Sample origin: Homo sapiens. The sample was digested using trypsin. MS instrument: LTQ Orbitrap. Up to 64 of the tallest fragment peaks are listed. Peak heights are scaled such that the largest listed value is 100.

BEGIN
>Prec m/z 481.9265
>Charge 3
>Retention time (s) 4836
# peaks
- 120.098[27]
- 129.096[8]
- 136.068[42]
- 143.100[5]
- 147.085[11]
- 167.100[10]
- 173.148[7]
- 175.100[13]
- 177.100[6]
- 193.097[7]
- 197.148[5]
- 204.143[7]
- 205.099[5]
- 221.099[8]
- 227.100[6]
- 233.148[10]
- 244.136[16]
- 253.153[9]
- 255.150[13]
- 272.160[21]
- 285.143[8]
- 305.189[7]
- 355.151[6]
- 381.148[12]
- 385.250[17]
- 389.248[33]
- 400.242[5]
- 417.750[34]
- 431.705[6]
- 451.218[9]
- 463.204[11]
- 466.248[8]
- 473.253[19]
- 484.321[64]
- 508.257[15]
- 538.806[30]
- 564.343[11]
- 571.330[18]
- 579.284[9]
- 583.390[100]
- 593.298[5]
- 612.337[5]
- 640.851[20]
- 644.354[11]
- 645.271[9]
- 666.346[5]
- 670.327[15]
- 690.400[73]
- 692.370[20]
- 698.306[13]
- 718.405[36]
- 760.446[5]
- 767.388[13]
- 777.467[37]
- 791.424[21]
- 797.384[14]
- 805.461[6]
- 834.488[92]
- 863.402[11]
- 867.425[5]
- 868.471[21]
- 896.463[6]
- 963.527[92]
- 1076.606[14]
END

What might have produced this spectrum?
YGFIEGH(cam)VVIPR - 85% / none of these - 15%

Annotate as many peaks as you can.
583.390 -> y5, 834.488 -> y7, 963.527 -> y8, 484.321 -> y4, 777.467 -> y6, 417.750 -> y7^2+, 538.806 -> y9^2+, 640.851 -> y11^2+, 473.253 -> y8-H2O^2+, 385.250 -> y3, 1076.606 -> y9, 381.148 -> internal EGH(cam), 193.097 -> a2, 760.446 -> y6-NH3, 612.337 -> y10^2+

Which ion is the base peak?
m/z 583.390 is identified as y5, representing the last 5 residues (VVIPR), charge 1+.